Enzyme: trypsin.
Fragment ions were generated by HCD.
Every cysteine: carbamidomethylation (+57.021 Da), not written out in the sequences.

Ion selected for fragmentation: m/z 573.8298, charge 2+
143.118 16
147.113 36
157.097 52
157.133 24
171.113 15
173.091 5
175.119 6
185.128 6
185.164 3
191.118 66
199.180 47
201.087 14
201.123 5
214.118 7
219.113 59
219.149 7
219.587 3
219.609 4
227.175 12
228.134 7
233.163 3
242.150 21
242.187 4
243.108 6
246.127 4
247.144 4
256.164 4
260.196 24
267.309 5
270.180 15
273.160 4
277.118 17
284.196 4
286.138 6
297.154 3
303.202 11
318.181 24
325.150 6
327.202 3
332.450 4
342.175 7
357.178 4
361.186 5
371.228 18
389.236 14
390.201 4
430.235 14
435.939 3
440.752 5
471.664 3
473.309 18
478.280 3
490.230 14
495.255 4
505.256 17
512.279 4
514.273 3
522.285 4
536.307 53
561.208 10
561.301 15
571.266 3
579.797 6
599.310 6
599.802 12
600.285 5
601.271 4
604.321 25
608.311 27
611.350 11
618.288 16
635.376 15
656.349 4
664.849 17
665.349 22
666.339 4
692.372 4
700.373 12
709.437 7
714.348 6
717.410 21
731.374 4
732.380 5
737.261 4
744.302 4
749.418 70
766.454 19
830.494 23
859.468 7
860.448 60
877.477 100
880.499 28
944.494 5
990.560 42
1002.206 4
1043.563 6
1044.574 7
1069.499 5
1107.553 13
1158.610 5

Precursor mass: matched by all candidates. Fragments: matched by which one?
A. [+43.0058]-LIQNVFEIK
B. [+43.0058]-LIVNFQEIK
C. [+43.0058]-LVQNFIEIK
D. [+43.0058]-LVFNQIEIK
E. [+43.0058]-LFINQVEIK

A, peptide [+43.0058]-LIQNVFEIK. Count of matched b and y ions: 12 for A, 7 for B, 6 for C, 6 for D and 5 for E.

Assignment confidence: very strong, 99%
Peaks accounted for: y1 at 147.113, y2 at 260.196, y3 at 389.236, y4 at 536.307, y5 at 635.376, y6 at 749.418, y7 at 877.477, y8 at 990.560, b1 at 157.097, b2 at 270.180, b4 at 512.279, b5 at 611.350, y3-H2O at 371.228, y7-H2O at 859.468, y7-NH3 at 860.448, y7-H2O 2+ at 430.235, b4-NH3 at 495.255, a2 at 242.187, int(QNV) at 342.175, int(NVF) at 361.186, int(FEI) at 390.201, int(NVFE) at 490.230